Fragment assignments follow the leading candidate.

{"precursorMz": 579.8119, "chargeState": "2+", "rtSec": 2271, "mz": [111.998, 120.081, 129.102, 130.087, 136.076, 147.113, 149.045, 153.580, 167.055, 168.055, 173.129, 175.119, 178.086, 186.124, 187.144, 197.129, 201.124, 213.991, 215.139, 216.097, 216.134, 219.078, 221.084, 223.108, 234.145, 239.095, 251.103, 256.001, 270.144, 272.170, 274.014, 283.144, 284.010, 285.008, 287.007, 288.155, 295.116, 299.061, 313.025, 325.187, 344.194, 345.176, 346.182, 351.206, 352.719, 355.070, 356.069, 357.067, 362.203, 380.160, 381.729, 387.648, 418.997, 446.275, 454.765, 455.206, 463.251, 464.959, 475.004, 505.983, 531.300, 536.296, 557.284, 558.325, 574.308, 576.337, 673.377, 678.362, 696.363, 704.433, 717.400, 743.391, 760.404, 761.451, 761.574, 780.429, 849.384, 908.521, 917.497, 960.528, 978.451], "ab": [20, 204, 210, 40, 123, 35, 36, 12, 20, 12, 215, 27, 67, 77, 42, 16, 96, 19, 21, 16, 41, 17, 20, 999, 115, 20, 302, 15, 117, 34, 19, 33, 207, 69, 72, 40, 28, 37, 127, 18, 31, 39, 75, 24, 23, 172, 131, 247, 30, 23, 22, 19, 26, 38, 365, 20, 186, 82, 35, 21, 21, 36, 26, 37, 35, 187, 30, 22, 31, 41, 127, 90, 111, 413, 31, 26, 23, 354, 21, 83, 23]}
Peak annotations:
mz,ion
147.11,y1 +K
234.15,y2 +S
362.20,y3 +Q
463.25,y4 +T
576.34,y5 +L
704.43,y6 +K
352.72,y6^2+
761.45,y7 +G
908.52,y8 +F
454.77,y8^2+
536.30,y9^2+ +Y
251.10,b2 +SY
129.10,y1-H2O
130.09,y1-NH3
216.13,y2-H2O
344.19,y3-H2O
345.18,y3-NH3
558.33,y5-H2O
380.16,b3-H2O
283.14,b5-H2O^2+
678.36,b6-H2O
223.11,a2
186.12,int GK
187.14,int LT-CO
197.13,int LT-H2O
215.14,int LT
216.10,int QS
446.28,int FGKL
120.08,Imm-F
136.08,Imm-Y
Leading candidate: SYFGKLTQSK
Probability: 99%
Calculated mass: 1157.6081 Da; Cleavages seen: 9 of 9; Taxon: Homo sapiens; Order not shown by the fragments: none

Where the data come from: This one is from Homo sapiens. Proteolytic enzyme: trypsin. Spectra were acquired by HCD fragmentation.